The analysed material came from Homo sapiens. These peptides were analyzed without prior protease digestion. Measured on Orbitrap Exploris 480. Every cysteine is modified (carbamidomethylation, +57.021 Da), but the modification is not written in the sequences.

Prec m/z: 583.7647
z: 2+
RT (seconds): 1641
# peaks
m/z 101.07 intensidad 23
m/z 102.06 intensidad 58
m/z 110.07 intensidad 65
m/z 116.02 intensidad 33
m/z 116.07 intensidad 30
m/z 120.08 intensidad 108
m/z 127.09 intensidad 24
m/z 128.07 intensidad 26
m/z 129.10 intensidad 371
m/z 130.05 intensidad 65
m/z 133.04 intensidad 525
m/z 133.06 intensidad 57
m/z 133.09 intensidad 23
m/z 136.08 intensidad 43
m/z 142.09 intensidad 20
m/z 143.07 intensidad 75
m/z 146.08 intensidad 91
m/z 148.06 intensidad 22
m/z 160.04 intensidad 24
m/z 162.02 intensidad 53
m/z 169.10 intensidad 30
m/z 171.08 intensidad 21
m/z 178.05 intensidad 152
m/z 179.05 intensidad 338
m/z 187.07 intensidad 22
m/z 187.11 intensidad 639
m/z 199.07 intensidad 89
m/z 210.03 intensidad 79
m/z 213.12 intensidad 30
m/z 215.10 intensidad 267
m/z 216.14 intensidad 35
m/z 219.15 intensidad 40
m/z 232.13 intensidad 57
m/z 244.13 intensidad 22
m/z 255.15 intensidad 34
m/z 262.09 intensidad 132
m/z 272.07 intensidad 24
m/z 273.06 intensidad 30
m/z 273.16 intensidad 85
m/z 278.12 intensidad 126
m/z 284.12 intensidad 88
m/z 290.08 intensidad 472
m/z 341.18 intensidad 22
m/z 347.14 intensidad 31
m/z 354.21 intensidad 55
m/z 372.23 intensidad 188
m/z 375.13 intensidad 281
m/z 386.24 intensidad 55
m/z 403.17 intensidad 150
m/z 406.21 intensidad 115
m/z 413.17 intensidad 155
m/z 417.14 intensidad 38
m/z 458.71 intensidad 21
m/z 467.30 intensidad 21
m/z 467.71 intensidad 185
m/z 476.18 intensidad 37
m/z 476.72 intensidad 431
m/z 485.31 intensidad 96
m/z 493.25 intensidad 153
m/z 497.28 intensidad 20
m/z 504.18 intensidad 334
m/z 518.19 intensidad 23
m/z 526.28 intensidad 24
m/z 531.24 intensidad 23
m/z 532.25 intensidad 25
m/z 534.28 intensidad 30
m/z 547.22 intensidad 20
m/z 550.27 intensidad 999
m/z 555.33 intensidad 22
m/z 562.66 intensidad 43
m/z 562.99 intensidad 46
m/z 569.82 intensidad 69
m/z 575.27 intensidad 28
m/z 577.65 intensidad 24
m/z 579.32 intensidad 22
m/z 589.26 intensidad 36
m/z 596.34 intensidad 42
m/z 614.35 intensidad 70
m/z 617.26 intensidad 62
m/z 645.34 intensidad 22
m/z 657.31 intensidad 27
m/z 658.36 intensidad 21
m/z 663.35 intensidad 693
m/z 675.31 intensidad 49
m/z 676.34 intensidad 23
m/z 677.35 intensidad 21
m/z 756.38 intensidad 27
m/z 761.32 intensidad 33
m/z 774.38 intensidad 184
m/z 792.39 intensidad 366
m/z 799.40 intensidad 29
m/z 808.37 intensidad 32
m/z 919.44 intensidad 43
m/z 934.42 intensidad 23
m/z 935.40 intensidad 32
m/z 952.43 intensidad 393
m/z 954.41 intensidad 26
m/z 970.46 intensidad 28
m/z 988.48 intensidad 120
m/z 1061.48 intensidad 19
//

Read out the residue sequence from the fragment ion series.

The neutral mass of the precursor (m/z 583.7647, 2+) is 1165.515 Da.

y series (read from the C-terminus; start 19.018, water plus a proton):
y1 179.05: +160.03 = C(+57.02)
y2 278.12: +99.07 = V
y3 406.21: +128.09 = K
y4 493.25: +87.04 = S
y5 550.27: +57.02 = G
y6 663.35: +113.08 = L/I
y7 792.39: +129.04 = E
y8 952.43: +160.04 = C(+57.02)
Subtract the last y ion from the whole peptide (MH+): 214.09 = a gap that fits D + V (order open)

b series, N-terminal end first, starting from the mass of a proton (1.007):
b2 215.10: +214.09 = a gap that fits D + V (order open)
b3 375.13: +160.03 = C(+57.02)
b4 504.18: +129.05 = E
b5 617.26: +113.08 = L/I
b7 761.32: +144.06 = a gap that fits G + S (order open)
b9 988.48: +227.16 = a gap that fits K + V (order open)
The last b ion falls 160.03 short of MH+ minus water, which corresponds to C(+57.02)

These singly charged ions give only part of the sequence: <gap 214.09>CELGSKVC. Leu and Ile weigh the same, so both are written L.

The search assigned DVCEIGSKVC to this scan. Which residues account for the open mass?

DV weighs 214.095, for the gap of 214.09.
Calculated mass 1165.511 Da; observed 1165.515 Da.

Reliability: 0.99
Ions assigned:
* 179.05 = y1
* 278.12 = y2
* 406.21 = y3
* 493.25 = y4
* 550.27 = y5
* 663.35 = y6
* 792.39 = y7
* 952.43 = y8
* 476.72 = y8^2
* 215.10 = b2
* 375.13 = b3
* 504.18 = b4
* 617.26 = b5
* 761.32 = b7
* 988.48 = b9
* 532.25 = y5-H2O
* 645.34 = y6-H2O
* 774.38 = y7-H2O
* 934.42 = y8-H2O
* 935.40 = y8-NH3
* 467.71 = y8-H2O^2
* 970.46 = b9-H2O
* 187.11 = a2
* 347.14 = a3
* 216.14 = int(SK)
* 255.15 = int(GSK-H2O)
* 262.09 = int(CE-CO)
* 272.07 = int(CE-H2O)
* 273.16 = int(GSK)
* 290.08 = int(CE)
* 372.23 = int(GSKV)
* 386.24 = int(IGSK)
* 403.17 = int(CEI)
* 102.06 = imm(E)
* 133.04 = imm(C(cam))